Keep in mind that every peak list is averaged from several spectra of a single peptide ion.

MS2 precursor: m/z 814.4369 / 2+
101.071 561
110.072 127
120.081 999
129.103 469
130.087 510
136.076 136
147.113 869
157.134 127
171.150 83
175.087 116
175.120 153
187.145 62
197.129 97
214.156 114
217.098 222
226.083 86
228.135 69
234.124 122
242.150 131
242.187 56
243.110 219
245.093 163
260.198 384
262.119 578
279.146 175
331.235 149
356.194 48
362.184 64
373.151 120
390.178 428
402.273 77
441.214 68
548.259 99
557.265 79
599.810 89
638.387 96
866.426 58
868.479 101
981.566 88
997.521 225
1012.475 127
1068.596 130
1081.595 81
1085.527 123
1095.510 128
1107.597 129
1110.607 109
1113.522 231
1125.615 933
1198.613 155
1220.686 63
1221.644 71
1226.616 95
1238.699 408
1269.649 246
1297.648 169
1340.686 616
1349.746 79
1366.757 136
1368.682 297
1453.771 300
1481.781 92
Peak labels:
147.113  y1
260.198  y2
331.235  y3
402.273  y4
868.479  y8
981.566  y9
1068.596  y10
1125.615  y11
1238.699  y12
1366.757  y13
262.119  b2
390.178  b3
1012.475  b9
1113.522  b10
1226.616  b11
1297.648  b12
1368.682  b13
129.103  y1-H2O
130.087  y1-NH3
242.187  y2-H2O
1107.597  y11-H2O
1220.686  y12-H2O
245.093  b2-NH3
373.151  b3-NH3
1095.510  b10-H2O
234.124  a2
362.184  a3
1085.527  a10
1198.613  a11
1269.649  a12
1340.686  a13
214.156  internal QI-CO
242.150  internal QI
243.110  internal NQ
356.194  internal NQI
101.071  Q immonium
120.081  F immonium
Candidate peptides:
- FNQIGSLTETLAAIK with a sodium ion in place of a proton (+21.982 Da); the site is not settled (prob. 0.99)
Species: Escherichia coli

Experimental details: This one is from Escherichia coli. Acquired with HCD fragmentation.